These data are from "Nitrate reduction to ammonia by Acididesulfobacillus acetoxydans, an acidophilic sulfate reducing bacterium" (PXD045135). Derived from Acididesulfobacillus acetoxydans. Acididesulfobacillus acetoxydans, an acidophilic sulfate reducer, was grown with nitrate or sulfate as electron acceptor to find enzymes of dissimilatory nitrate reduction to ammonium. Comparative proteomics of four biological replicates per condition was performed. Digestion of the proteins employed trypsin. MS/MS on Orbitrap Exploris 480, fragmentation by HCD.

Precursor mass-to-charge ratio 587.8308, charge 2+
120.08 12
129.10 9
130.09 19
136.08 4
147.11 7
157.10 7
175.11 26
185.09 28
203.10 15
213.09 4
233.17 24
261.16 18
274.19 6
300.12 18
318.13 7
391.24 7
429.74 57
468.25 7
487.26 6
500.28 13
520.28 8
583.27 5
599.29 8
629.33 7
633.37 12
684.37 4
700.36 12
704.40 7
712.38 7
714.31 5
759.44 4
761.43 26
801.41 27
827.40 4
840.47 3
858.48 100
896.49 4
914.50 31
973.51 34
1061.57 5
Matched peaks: 120.08 is immonium F, 233.17 is a2, 261.16 is b2, 274.19 is y2, 500.28 is y4, 629.33 is y5, 700.36 is y6, 801.41 is y7, 896.49 is y8-H2O, 914.50 is y8, 1061.57 is y9
Peptide call: IFLTAEPEVR
Confidence: 99%
PTMs: none; Chemical formula: C54H87N13O16; Mass error: +6.5 ppm; Matched intensity: 26%; Bond coverage: 7 of 9; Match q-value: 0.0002; Source protein: Cytidylate kinase (cmk, A0A8S0WPN0); Location: 149-158; Species: Acididesulfobacillus acetoxydans
Another precursor seems to contribute: TTDPGALEMLK, charge 2, m/z 588.31; its peaks: 147.11 is y1, 203.10 is b2, 318.13 is b3, 391.24 is y3, 520.28 is y4, 633.37 is y5, 704.40 is y6, 761.43 is y7, 858.48 is y8, 973.51 is y9